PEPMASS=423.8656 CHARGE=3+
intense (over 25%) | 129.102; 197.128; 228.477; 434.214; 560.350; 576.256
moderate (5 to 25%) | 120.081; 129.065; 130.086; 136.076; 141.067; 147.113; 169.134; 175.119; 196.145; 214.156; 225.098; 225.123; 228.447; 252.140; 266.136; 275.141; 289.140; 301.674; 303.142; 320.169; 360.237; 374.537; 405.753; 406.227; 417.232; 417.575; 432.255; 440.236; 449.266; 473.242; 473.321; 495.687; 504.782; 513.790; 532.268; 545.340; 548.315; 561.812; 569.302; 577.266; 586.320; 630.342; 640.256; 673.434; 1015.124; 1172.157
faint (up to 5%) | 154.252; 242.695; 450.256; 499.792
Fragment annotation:
* 175.119 = y1
* 640.256 = y5
* 320.169 = b2
* 434.214 = b3
* 266.136 = b4^2+
* 630.342 = b5
* 576.256 = y5-64
* 303.142 = b2-17
* 406.227 = a3
* 136.076 = Imm-Y
Leading candidate: YRNPVSQCM[Oxidation]R
Confidence in the match: 98%
Not ruled out: none close
Modifications: oxidation on M9
Chemical formula: C51H84N18O16S2
Error: -0.3 ppm
Bond coverage: 5 of 9
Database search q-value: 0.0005
From protein: TAR DNA-binding protein 43 (TARDBP, Q13148)
Location: 43-52
Stretches of unproven order: Y1-R2, S6-M9

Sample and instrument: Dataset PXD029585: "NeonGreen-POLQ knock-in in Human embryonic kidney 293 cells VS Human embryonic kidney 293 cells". Sample species: Homo sapiens. The sample: strain: HEK-293T; material: nuclear extract; extract: mNeonGreen-Trap immunoprecipitation. Digested with trypsin. These are HCD spectra acquired on Orbitrap Exploris 480.